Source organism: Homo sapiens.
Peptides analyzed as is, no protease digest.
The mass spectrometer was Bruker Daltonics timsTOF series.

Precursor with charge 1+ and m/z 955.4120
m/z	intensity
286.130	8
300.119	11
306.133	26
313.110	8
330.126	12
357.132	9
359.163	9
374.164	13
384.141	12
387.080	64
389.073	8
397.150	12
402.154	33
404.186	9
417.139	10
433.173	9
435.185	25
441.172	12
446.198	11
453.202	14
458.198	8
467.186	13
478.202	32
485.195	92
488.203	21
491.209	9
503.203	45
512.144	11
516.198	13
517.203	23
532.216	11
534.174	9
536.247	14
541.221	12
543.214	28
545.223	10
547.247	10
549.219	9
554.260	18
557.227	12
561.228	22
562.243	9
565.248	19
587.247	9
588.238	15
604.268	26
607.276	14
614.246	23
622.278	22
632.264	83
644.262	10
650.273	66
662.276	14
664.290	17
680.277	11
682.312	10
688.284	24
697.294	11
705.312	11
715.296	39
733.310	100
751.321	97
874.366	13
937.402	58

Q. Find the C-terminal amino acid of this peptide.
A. Tryptophan, symbol W.

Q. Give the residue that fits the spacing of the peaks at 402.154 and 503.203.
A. Gap: 101.049 | Match: threonine (T) | Residue mass: 101.048

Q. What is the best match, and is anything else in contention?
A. DASGATFTW (0.99)

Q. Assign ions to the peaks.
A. 306.133 is y2, 313.110 is b4-H2O, 374.164 is a5, 384.141 is b5-H2O, 402.154 is b5, 453.202 is y3, 485.195 is b6-H2O, 503.203 is b6, 536.247 is y4-H2O, 554.260 is y4, 607.276 is y5-H2O, 622.278 is a7, 632.264 is b7-H2O, 650.273 is b7, 664.290 is y6-H2O, 682.312 is y6, 733.310 is b8-H2O, 751.321 is b8, 937.402 is p-H2O

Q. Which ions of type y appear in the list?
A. y2, y3, y4 and y6.

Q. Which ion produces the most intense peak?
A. Peak at m/z 733.310, assigned b8-H2O: the first 8 residues (DASGATFT), charge 1+ after loss of water.